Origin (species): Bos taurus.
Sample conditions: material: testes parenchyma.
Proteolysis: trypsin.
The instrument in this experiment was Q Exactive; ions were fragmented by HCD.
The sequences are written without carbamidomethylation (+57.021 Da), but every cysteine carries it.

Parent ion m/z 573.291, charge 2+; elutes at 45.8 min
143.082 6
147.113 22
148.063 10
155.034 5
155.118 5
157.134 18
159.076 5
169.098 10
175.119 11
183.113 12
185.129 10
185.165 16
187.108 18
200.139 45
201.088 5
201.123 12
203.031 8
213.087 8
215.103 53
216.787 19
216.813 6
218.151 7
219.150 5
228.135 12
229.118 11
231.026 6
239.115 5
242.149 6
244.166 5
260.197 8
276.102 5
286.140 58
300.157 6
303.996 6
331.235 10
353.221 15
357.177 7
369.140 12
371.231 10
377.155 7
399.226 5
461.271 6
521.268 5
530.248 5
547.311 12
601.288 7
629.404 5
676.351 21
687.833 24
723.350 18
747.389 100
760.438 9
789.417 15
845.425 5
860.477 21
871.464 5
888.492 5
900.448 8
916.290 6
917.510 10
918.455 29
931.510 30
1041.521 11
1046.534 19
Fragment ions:
- 147.113: y1
- 260.197: y2
- 461.271: y4
- 789.417: y7
- 918.455: y8
- 228.135: b2
- 357.177: b3
- 900.448: y8-H2O
- 200.139: a2
Possible peptides: {"NLENDVNSLK": "98%"}
PTMs: none
Matched intensity: 17%
Backbone bonds with an ion: 5 of 9
From protein: Rho-associated protein kinase 2 (ROCK2, Q28021)
Residues whose order the peaks leave open: N1-L2, N4-V6, N7-S8
Likely also present: VDAIAETDLAK (2+), giving b2 215.103, y2 218.151, b3 286.140, y3 331.235, b4 399.226, y5 547.311, y6 676.351, y7 747.389, y8 860.477, y9 931.510, y10 1046.534